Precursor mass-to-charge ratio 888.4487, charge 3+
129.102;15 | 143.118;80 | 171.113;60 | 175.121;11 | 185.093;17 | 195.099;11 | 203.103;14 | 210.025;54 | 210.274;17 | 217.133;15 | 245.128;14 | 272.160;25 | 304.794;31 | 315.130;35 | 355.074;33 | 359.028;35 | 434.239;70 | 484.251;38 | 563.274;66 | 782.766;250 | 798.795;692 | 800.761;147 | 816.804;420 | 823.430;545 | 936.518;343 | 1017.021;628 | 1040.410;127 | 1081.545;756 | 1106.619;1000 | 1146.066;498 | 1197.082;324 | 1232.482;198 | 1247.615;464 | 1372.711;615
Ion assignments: 143.12 [a2], 171.11 [b2], 175.12 [y1], 185.09 [internal TT-18], 203.10 [internal TT], 272.16 [b3], 315.13 [internal GEQ], 434.24 [y4], 563.27 [y5], 823.43 [y7], 936.52 [y8], 1017.02 [y18(2+)], 1081.55 [y19(2+)], 1106.62 [y10], 1146.07 [y20(2+)], 1372.71 [y12]
Top hit: AVTTEEGEQFAKEHGLIFLETSAR (confidence 99%)
Mods: none
Molecular formula: C117H183N31O40
Precursor mass error: +0.2 ppm
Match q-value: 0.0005
Precursor neutral mass: 2662.324 Da

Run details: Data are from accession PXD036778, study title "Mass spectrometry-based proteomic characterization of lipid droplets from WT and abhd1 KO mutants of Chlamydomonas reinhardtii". Organism: Chlamydomonas reinhardtii. Recorded for this sample: material: isolated lipid droplets; treatment: nitrogen starvation; genotype: abhd1-2 knockout. Digestion: trypsin. Tandem mass spectra were obtained on Q Exactive HF.